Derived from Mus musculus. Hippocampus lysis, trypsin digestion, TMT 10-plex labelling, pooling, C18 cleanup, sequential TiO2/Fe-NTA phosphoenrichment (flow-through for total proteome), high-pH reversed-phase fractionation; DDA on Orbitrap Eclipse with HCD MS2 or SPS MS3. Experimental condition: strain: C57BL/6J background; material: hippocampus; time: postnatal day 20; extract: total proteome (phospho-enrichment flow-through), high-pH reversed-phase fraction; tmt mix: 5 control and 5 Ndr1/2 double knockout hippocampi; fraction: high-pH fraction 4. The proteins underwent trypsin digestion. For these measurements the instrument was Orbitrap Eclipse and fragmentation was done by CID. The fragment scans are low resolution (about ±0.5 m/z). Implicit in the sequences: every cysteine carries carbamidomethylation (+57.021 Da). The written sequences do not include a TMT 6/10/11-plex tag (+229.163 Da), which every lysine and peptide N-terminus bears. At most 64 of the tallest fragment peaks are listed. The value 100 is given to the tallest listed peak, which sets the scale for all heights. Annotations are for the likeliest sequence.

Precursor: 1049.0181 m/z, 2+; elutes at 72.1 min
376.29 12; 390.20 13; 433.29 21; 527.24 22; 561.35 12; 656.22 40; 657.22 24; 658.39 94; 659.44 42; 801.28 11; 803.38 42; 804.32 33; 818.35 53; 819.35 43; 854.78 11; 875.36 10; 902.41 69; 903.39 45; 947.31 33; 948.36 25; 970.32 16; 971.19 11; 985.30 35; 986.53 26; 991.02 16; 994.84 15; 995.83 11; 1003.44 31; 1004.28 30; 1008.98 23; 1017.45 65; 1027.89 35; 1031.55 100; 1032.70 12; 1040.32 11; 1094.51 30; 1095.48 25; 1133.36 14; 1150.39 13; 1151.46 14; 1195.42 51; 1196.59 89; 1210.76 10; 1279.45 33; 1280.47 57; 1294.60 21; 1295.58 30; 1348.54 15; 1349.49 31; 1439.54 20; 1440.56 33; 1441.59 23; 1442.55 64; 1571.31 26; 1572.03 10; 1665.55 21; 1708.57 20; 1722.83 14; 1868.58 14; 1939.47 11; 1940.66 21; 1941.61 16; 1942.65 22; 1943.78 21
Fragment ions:
376.29	y1+
433.29	y2+
561.35	y4+
658.39	y5+
818.35	y6+
947.31	y7+
1094.51	y8+
1195.42	y9+
1294.60	y10+
390.20	b1+
527.24	b2+
656.22	b3+
803.38	b4+
902.41	b5+
1003.44	b6+
1150.39	b7+
1279.45	b8+
1439.54	b9+
801.28	y6-NH3+
659.44	y5+ 13C
903.39	b5+ 13C
948.36	y7+ 13C
1095.48	y8+ 13C
Candidates, best first: {"CHEFVTFECPGAGK": 0.99}
Molecular formula: C87[13C]8H143N21[15N]2O26S2
Protein match: Protein kinase C gamma type (Prkcg, P63318)
Residues: 77-90
Stretches of unproven order: G11-A12